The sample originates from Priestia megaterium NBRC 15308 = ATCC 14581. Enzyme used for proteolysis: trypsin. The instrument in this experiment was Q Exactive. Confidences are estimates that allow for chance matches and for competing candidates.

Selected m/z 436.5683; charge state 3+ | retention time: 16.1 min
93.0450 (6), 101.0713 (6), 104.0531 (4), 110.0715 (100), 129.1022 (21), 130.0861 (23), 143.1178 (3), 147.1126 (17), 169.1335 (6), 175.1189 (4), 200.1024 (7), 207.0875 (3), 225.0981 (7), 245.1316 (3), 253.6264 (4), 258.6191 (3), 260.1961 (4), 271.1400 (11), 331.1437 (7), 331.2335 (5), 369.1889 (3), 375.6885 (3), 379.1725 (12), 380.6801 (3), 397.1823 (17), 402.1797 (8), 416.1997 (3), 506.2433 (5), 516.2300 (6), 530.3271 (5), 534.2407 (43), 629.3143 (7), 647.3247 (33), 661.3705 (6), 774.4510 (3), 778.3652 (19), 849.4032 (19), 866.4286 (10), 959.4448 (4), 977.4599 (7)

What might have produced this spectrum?
HSTAHLMAQAIK (secure)

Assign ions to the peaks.
- 147.11: y1
- 260.20: y2
- 331.23: y3
- 530.33: y5
- 661.37: y6
- 774.45: y7
- 225.10: b2
- 397.18: b4
- 534.24: b5
- 647.32: b6
- 778.37: b7
- 849.40: b8
- 977.46: b9
- 129.10: y1-H2O
- 130.09: y1-NH3
- 207.09: b2-H2O
- 379.17: b4-H2O
- 516.23: b5-H2O
- 258.62: b5-H2O++
- 629.31: b6-H2O
- 380.68: b7-H2O++
- 416.20: b8-H2O++
- 959.44: b9-H2O
- 369.19: a4
- 506.24: a5
- 200.10: AQ internal
- 245.13: LM internal
- 271.14: AQA internal
- 331.14: MAQ internal
- 402.18: MAQA internal
- 101.07: imm. Q
- 104.05: imm. M
- 110.07: imm. H

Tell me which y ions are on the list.
y1, y2, y3, y5, y6 and y7.